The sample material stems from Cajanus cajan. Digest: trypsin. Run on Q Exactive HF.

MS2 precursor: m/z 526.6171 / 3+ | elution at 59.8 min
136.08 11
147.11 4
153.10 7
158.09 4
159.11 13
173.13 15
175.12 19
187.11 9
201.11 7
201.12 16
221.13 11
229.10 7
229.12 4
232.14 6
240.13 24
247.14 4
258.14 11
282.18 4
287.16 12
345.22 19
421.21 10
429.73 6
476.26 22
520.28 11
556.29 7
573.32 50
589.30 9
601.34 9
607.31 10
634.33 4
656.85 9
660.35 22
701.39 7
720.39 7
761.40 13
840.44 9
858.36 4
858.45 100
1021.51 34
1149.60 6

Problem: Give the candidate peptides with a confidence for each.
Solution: LSVEKYPTSPMLGR (0.99)

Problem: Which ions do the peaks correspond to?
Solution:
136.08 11 imm. Y
147.11 4 n/a
153.10 7 n/a
158.09 4 y1-NH3+
159.11 13 internal SV-CO
173.13 15 a2+
175.12 19 y1+
187.11 9 internal SV
201.11 7 internal PM-CO
201.12 16 b2+
221.13 11 n/a
229.10 7 internal PM
229.12 4 internal VE
232.14 6 y2+
240.13 24 internal EK-H2O
247.14 4 n/a
258.14 11 internal EK
282.18 4 b3-H2O+
287.16 12 y5++
345.22 19 y3+
421.21 10 internal EKY
429.73 6 y8++
476.26 22 y4+
520.28 11 internal VEKY
556.29 7 y5-NH3+
573.32 50 y5+
589.30 9 n/a
601.34 9 n/a
607.31 10 n/a
634.33 4 n/a
656.85 9 n/a
660.35 22 y6+
701.39 7 n/a
720.39 7 b6+
761.40 13 y7+
840.44 9 y8-H2O+
858.36 4 n/a
858.45 100 y8+
1021.51 34 y9+
1149.60 6 y10+

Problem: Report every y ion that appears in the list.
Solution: y1, y2, y3, y4, y5, y6, y7, y8, y9 and y10.

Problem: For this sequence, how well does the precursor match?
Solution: theoretical_mz=526.6167; error=+0.7 ppm.

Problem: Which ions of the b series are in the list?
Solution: b2 and b6.